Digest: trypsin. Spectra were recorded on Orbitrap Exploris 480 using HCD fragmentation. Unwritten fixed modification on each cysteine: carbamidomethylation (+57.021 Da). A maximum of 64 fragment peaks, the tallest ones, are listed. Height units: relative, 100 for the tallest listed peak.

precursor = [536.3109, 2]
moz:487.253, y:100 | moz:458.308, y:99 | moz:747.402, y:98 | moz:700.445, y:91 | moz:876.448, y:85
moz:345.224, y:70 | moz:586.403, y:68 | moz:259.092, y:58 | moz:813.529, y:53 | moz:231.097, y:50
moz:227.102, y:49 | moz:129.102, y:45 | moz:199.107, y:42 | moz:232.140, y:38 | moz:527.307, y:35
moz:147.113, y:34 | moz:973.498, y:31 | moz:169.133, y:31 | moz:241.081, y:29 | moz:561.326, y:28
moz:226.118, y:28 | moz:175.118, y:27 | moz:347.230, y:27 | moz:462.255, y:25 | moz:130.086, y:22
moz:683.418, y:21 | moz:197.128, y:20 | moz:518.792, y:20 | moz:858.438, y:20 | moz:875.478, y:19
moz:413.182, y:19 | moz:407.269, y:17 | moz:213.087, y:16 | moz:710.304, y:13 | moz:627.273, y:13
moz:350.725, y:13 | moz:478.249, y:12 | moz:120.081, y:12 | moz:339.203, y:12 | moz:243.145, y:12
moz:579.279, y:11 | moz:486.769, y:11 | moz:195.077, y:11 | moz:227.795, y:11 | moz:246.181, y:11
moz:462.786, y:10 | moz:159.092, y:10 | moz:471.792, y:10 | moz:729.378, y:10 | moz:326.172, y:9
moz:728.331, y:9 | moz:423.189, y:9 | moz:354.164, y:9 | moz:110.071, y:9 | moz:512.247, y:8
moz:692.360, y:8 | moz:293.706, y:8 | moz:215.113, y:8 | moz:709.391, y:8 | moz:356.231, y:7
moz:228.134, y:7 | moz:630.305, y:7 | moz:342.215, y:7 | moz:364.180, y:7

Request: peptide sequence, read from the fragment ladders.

The precursor appears at m/z 536.3109 with charge 2+; its neutral mass is 1070.607 Da.

Stepping through the y ions from the C-terminus, beginning from water plus a proton (19.018):
y1 175.118: +156.100 = R
y2 232.140: +57.022 = G
y3 345.224: +113.084 = L/I
y4 458.308: +113.084 = L/I
y5 586.403: +128.095 = K
y6 700.445: +114.042 = N
y7 813.529: +113.084 = L/I
The last y ion falls 258.09 short of MH+, which corresponds to maybe E + E

Partial sequence: [258.09 Da]LNKLLGR. I and L are not distinguished.

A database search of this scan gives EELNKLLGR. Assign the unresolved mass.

- EE: calculated 258.085, observed 258.09
The whole peptide comes to 1070.608 Da, against 1070.607 measured.

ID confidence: 99%
Fragment annotation: y1 = 175.118, y2 = 232.140, y3 = 345.224, y4 = 458.308, y5 = 586.403, y5(2+) = 293.706, y6 = 700.445, y6(2+) = 350.725, y7 = 813.529, y7(2+) = 407.269, y8(2+) = 471.792, b2 = 259.092, y2-17 = 215.113, y6-17 = 683.418, y6-17(2+) = 342.215, y8-18(2+) = 462.786, b2-18 = 241.081, b3-18 = 354.164, b6-18 = 709.391, a2 = 231.097, precursor-18(2+) = 527.307, internal LN = 228.134, internal NK = 243.145, internal LNK = 356.231